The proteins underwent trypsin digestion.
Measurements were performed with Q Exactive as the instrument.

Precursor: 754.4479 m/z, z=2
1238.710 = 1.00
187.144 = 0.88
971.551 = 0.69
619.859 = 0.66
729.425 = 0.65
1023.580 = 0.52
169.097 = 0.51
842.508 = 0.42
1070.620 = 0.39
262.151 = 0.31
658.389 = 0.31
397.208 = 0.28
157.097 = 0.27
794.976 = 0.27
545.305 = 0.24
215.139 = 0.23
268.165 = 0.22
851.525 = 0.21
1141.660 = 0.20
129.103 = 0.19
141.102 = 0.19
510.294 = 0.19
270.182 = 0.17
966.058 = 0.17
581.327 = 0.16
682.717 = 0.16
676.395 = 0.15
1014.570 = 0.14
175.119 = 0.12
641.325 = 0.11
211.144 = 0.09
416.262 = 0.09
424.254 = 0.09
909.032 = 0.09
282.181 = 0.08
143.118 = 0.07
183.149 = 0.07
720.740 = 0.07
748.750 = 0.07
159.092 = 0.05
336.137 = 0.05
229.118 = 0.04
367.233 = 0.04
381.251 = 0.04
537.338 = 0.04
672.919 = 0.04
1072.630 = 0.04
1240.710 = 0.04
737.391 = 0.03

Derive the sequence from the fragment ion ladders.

Converting the precursor at m/z 754.4479 (2+) to neutral mass gives 1506.881 Da.

y fragments, read from the C-terminus, starting with one water and one proton (19.018):
y1 175.119: +156.101 = R
y3 416.262: +241.143 = possibly L/I + Q
y4 545.305: +129.043 = E
y5 658.389: +113.084 = L/I
y6 729.425: +71.036 = A
y7 842.508: +113.083 = L/I
y8 971.551: +129.043 = E
y9 1070.620: +99.069 = V
y10 1141.660: +71.040 = A
y11 1238.710: +97.050 = P
The last y ion falls 269.18 short of MH+, which corresponds to possibly L/I + R

b series (read from the N-terminus; start 1.007, a proton):
b(n) 157.097: +156.090 = possibly R, or G + V
b(n) 270.182: +113.085 = L/I
b(n) 367.233: +97.051 = P
b(n) 537.338: +170.105 = possibly A + V, or G + L/I

These singly charged ions give only part of the sequence: (156.090 Da)LPAVELALE(241.143 Da)R. L = Leu or Ile.

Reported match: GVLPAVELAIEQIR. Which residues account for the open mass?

The gap of 156.090 is GV, calculated 156.090.
The gap of 241.143 is QI, calculated 241.143.
Whole peptide: calculated 1506.877 Da, measured 1506.881.

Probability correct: 99%
Labelled peaks: 1238.710 y11+ | 971.551 y8+ | 619.859 y11++ | 729.425 y6+ | 169.097 PA internal | 842.508 y7+ | 1070.620 y9+ | 658.389 y5+ | 397.208 PAVE internal | 157.097 b2+ | 545.305 y4+ | 268.165 PAV internal | 1141.660 y10+ | 129.103 a2+ | 141.102 PA-CO internal | 510.294 PAVEL internal | 270.182 b3+ | 581.327 PAVELA internal | 676.395 y12++ | 175.119 y1+ | 211.144 LP internal | 416.262 y3+ | 282.181 LPA internal | 183.149 LP-CO internal | 229.118 VE internal | 367.233 b4+ | 381.251 VLPA internal | 537.338 b6+